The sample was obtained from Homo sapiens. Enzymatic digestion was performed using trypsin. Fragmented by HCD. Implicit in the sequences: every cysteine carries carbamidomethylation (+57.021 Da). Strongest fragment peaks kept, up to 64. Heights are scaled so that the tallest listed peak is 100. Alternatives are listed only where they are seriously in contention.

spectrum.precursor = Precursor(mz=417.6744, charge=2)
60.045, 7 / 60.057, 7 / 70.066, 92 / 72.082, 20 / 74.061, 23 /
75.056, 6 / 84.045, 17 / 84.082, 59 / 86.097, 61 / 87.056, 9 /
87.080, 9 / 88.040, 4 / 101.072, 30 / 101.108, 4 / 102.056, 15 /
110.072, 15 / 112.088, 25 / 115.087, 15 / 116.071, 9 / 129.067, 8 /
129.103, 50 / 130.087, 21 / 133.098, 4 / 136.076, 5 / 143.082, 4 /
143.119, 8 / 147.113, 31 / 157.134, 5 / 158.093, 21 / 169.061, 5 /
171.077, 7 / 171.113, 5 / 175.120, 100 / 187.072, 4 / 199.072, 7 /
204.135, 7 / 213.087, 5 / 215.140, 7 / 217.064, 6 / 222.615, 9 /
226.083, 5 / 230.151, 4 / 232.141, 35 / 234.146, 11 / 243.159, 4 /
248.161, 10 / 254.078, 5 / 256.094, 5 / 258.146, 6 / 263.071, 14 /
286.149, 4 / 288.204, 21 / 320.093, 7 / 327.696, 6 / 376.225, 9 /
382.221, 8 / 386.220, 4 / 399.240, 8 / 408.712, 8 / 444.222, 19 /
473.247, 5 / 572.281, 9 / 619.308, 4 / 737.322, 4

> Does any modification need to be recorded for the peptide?
The answer is yes: oxidation on M1.

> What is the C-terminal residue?
Arginine, written R.

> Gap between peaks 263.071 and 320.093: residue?
Here the gap is 57.022, a match for glycine (G) with its residue mass of 57.021.

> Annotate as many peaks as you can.
mz,ion
175.120,y1
232.141,y2
444.222,y4
222.615,y4 2+
572.281,y6
263.071,b2
320.093,b3
158.093,y1-NH3
199.072,b2-CH4SO
256.094,b3-CH4SO
70.066,P immonium
88.040,D immonium
112.088,R-NH3 immonium

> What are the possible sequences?
* M[Oxidation]DGAPDGR, 99%

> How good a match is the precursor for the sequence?
m/z calculated: 417.6742. Resulting error: +0.6 ppm.

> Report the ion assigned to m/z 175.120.
The peak at m/z 175.120 belongs to y1, i.e. the last residue (R), charge 1+.

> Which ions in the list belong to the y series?
y1, y2, y4 and y6.

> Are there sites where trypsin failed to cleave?
Missed cleavages: none.